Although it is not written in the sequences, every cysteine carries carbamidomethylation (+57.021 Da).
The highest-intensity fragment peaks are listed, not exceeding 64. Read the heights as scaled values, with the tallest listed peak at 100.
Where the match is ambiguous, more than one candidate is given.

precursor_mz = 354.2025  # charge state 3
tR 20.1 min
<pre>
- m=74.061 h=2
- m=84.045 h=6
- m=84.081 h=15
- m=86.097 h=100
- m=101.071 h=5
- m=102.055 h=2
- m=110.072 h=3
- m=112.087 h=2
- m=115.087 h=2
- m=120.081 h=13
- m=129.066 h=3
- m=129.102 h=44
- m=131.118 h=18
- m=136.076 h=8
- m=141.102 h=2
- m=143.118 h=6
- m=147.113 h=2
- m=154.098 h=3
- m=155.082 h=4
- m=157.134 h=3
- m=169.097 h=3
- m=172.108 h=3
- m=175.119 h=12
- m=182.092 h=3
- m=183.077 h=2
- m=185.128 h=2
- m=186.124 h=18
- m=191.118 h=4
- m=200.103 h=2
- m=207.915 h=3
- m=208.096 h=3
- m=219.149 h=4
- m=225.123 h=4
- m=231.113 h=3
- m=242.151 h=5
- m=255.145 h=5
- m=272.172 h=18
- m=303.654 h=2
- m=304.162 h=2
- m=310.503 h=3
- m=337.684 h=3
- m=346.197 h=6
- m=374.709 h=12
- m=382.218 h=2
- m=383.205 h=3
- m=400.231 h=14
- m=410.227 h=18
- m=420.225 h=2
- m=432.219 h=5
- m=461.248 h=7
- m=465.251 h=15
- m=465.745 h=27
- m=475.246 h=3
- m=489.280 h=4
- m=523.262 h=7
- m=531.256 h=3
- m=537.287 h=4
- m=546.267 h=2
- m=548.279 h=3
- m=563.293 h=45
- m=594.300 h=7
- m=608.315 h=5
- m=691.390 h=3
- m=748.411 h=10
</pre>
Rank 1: LQAGKYQPR
Confidence in the match: 99%
Modified residues: none
Molecular formula: C47H77N15O13
Monoisotopic mass: 1059.5825 Da
Precursor error: +3.0 ppm
Share of listed intensity explained: 63%
Peak annotations: y1 = 175.119 | y2 = 272.172 | y3 = 400.231 | y4 = 563.293 | y5 = 691.390 | y5^2 = 346.197 | y6 = 748.411 | y6^2 = 374.709 | y7^2 = 410.227 | b2 = 242.151 | y2-NH3 = 255.145 | y3-H2O = 382.218 | y3-NH3 = 383.205 | y4-NH3 = 546.267 | y5-NH3^2 = 337.684 | y8-NH3^2 = 465.745 | b2-NH3 = 225.123 | internal AG = 129.066 | internal QA-CO = 172.108 | internal GK = 186.124 | internal QA = 200.103 | internal KYQ = 420.225 | immonium Q-NH3 = 84.045 | immonium K-NH3 = 84.081 | immonium L/I = 86.097 | immonium Q = 101.071 | immonium R-NH3 = 112.087 | immonium Y = 136.076

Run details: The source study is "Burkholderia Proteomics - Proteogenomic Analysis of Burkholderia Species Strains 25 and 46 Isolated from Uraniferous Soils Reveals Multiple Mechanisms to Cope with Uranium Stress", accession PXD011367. Source species: Burkholderia sp. H5.7(2011). The sample: strain: SRS-46; genome: SAMN08567954; material: cells; treatment: uranyl nitrate; dose: 1000 µM uranium; time: 1 day; medium: 4 M medium with 0.04% yeast extract. Proteolysis: trypsin. Source instrument: Q Exactive.